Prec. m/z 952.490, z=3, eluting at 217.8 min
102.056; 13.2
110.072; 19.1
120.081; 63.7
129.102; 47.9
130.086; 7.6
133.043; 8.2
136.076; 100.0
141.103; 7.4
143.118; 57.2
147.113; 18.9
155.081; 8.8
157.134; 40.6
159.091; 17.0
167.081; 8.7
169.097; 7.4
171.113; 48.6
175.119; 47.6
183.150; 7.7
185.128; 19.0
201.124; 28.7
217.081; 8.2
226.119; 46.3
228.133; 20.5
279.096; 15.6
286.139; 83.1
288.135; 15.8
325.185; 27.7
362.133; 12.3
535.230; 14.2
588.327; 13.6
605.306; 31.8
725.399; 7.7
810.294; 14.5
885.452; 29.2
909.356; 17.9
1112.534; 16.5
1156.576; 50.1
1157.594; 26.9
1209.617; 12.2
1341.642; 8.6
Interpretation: GLDLPQVTWIVQYNAPSSPAEYIHR isolated at M+1
Est. probability: 90%
PTMs: none | Calculated monoisotopic mass: 2853.4450 Da | Intensity explained: 66% | Bonds covered: 7 of 24 | Protein's organism: Homo sapiens | Neutral mass: 2854.448 Da (M+1 peak)
Labelled peaks:
y1 175.119
y4 588.327
y7 885.452
y10 1156.576
y12 1341.642
b2 171.113
b3 286.139
y11-H2O 1209.617
y11-H2O 2+ 605.306
a2 143.118
int AP-CO 141.103
int AP 169.097
int VT 201.124
int PQ 226.119
int QV 228.133
int TW 288.135
int PQV 325.185
int PQVTWI 725.399
immonium E 102.056
immonium H 110.072
immonium Y 136.076
immonium W 159.091

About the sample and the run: Sample source (organism): Homo sapiens. Sample conditions: strain: primary human umbilical vein endothelial cells (HUVEC); material: cells; extract: nuclear protein fraction; treatment: untreated control; method: Q Exactive, data-dependent label-free. Digestion: trypsin. These are HCD spectra.